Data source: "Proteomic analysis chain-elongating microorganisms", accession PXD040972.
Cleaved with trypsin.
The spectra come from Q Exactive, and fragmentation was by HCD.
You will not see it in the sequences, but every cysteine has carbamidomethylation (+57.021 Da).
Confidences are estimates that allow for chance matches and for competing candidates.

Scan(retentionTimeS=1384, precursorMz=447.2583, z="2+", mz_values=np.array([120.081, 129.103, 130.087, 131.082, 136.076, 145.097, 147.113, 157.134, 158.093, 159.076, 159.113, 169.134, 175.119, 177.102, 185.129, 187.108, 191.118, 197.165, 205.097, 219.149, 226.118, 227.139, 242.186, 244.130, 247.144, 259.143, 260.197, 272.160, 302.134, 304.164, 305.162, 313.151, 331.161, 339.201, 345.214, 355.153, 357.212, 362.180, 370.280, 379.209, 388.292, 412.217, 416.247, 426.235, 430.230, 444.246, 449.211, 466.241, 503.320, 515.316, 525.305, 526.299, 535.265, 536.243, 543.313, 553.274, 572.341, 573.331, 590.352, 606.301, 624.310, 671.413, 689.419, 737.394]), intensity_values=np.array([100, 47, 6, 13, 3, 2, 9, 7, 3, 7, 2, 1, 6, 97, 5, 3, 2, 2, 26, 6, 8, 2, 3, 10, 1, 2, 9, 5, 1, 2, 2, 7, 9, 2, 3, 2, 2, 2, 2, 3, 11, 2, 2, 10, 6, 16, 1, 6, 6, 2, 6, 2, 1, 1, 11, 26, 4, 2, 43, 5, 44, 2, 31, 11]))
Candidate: GFVSDKLK
Probability: 0.99
Other candidates: -
Elemental formula: C41H68N10O12; Theoretical neutral mass: 892.5018 Da; Precursor mass error: +0.3 ppm; Explained intensity: 69%; Bond coverage: 6 of 7; Order taken from the database: G1-F2
Fragment ions: y1+ at 147.11, y2+ at 260.20, y3+ at 388.29, y4+ at 503.32, y5+ at 590.35, y6+ at 689.42, y6++ at 345.21, b2+ at 205.10, b3+ at 304.16, y1-H2O+ at 129.10, y1-NH3+ at 130.09, y2-H2O+ at 242.19, y3-H2O+ at 370.28, y5-H2O+ at 572.34, y6-H2O+ at 671.41, a2+ at 177.10, internal VS-CO at 159.11, internal VS at 187.11, internal FV-CO at 219.15, internal DK at 244.13, internal FV at 247.14, internal VSD at 302.13, internal SDK-H2O at 313.15, internal SDK at 331.16, internal DKL at 357.21, internal VSDK at 430.23, internal SDKL at 444.25, F immonium at 120.08